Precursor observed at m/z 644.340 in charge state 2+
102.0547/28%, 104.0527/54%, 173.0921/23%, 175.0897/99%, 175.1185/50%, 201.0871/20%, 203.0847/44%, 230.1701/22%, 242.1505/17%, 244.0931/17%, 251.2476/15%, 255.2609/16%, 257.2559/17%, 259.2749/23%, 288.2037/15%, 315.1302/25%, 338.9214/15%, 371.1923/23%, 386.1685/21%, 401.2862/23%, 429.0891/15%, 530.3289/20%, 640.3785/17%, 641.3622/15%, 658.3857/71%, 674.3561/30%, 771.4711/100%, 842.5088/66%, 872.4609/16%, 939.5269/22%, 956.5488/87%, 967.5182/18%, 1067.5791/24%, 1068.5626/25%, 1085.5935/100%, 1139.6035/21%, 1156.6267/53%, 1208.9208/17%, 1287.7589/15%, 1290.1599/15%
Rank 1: MAENALQELLR
Chance of being right: 99%
Theoretical neutral mass: 1286.6653 Da
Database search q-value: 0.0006
Neutral mass: 1286.665 Da
Residues the ladder does not order: none
Peak annotations:
* 102.0547 = E immonium
* 104.0527 = M immonium
* 173.0921 = int. AE-28
* 175.0897 = a2
* 175.1185 = y1
* 201.0871 = int. AE
* 203.0847 = b2
* 242.1505 = int. LQ
* 244.0931 = int. EN
* 288.2037 = y2
* 315.1302 = int. AEN
* 371.1923 = int. LQE
* 386.1685 = int. AENA
* 401.2862 = y3
* 530.3289 = y4
* 640.3785 = y5-18
* 641.3622 = y5-17
* 658.3857 = y5
* 771.4711 = y6
* 842.5088 = y7
* 939.5269 = y8-17
* 956.5488 = y8
* 1067.5791 = y9-18
* 1068.5626 = y9-17
* 1085.5935 = y9
* 1139.6035 = y10-17
* 1156.6267 = y10

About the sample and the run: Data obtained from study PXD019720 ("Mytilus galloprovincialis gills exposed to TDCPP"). Sample species: Mytilus galloprovincialis. Mediterranean mussels were exposed for 7 and 28 days to seawater (control), an acetone solvent control, or 10 µg/L of the flame retardant TDCPP, and their gill proteomes were compared. Gill protein pools from the six treatments were labelled with TMT 6-plex, with one pool per treatment in each of three multiplexed experiments. Each experiment was split into eight high-pH reversed-phase fractions. Recorded for this sample: run type: fraction series; material: gills; mixed conditions: control, solvent control (acetone) and TDCPP 10 µg/L at 7 and 28 days; extract: high pH reversed-phase peptide fraction; fraction: fraction 3. Enzyme used for proteolysis: trypsin. MS/MS acquired on LTQ Orbitrap Elite.